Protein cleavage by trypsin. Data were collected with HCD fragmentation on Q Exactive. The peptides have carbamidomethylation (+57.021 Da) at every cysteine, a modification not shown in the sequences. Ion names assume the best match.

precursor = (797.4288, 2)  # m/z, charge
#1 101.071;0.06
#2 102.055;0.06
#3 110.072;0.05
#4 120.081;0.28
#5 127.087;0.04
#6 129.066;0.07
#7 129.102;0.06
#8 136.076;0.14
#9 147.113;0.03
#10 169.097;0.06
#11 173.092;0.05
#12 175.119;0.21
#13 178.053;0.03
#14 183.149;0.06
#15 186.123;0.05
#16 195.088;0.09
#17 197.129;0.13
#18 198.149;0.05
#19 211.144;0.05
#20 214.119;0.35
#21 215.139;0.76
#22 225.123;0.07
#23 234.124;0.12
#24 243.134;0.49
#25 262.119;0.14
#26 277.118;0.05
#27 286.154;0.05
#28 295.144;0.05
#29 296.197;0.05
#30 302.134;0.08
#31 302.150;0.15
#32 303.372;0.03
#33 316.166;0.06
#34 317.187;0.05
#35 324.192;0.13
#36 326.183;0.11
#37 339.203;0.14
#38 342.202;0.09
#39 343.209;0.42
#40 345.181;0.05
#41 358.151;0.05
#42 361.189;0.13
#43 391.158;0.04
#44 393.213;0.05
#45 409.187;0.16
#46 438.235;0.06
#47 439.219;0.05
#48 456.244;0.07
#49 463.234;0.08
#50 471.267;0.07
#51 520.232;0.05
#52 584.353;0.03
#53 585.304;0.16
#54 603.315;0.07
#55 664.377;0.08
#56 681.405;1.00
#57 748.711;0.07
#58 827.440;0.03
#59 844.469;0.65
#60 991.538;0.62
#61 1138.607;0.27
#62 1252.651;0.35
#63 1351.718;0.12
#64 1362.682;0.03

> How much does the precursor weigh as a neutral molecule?
Using (m/z − 1.00728) × 2, the mass is 1592.843 Da.

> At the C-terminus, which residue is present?
It is arginine (R).

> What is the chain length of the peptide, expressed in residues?
Number of residues: 13.

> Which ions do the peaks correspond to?
- 101.071: imm. Q
- 102.055: a1
- 120.081: imm. F
- 136.076: imm. Y
- 169.097: int PA
- 175.119: y1
- 183.149: int PL-CO
- 186.123: int VN-CO
- 211.144: int PL
- 214.119: int VN
- 215.139: a2
- 225.123: b2-H2O
- 234.124: int NF-CO
- 243.134: b2
- 262.119: int NF
- 295.144: int FF
- 324.192: b3-H2O
- 326.183: y3-NH3
- 339.203: int PLQ
- 342.202: b3
- 343.209: y3
- 361.189: int VNF
- 409.187: int NFF
- 438.235: b4-H2O
- 439.219: b4-NH3
- 456.244: b4
- 471.267: y4
- 584.353: y5
- 585.304: b5-H2O
- 603.315: b5
- 664.377: y6-NH3
- 681.405: y6
- 827.440: y7-NH3
- 844.469: y7
- 991.538: y8
- 1138.607: y9
- 1252.651: y10
- 1351.718: y11

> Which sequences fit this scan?
EIVNFFYPLQPAR
Estimated confidence: 99%

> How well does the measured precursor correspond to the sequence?
The calculated m/z comes out at 797.4248, for an error of +5.0 ppm.

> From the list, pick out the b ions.
b2, b3, b4 and b5.

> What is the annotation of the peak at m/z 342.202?
That peak, m/z 342.202, is b3: the first 3 residues (EIV), charge 1+.